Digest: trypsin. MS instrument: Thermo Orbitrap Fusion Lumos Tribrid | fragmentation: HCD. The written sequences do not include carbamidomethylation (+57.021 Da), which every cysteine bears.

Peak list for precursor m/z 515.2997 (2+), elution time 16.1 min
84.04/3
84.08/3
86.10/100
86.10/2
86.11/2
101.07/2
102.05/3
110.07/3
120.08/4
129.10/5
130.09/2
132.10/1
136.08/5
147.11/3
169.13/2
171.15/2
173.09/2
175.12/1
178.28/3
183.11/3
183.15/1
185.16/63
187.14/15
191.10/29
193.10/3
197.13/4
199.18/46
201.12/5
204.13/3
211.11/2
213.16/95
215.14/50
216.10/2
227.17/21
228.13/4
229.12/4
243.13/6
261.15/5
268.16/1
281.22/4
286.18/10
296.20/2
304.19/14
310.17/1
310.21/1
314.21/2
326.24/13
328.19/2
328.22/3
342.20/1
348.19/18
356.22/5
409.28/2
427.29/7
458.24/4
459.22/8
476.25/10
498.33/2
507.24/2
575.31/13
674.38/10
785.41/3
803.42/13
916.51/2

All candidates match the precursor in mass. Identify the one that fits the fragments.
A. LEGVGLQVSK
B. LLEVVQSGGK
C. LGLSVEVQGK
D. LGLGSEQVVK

Answer: B

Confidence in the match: very high
Labelled peaks: 147.11 = y1 | 204.13 = y2 | 261.15 = y3 | 348.19 = y4 | 476.25 = y5 | 575.31 = y6 | 674.38 = y7 | 803.42 = y8 | 916.51 = y9 | 227.17 = b2 | 356.22 = b3 | 129.10 = y1-H2O | 130.09 = y1-NH3 | 458.24 = y5-H2O | 459.22 = y5-NH3 | 785.41 = y8-H2O | 199.18 = a2 | 328.22 = a3 | 201.12 = internal EV-CO | 211.11 = internal EV-H2O | 215.14 = internal LE-CO | 216.10 = internal QS | 228.13 = internal VQ | 229.12 = internal EV | 243.13 = internal LE | 310.17 = internal EVV-H2O | 328.19 = internal EVV | 342.20 = internal LEV | 84.04 = imm E-H2O | 84.08 = imm K-NH3 | 86.10 = imm L/I | 101.07 = imm Q | 102.05 = imm E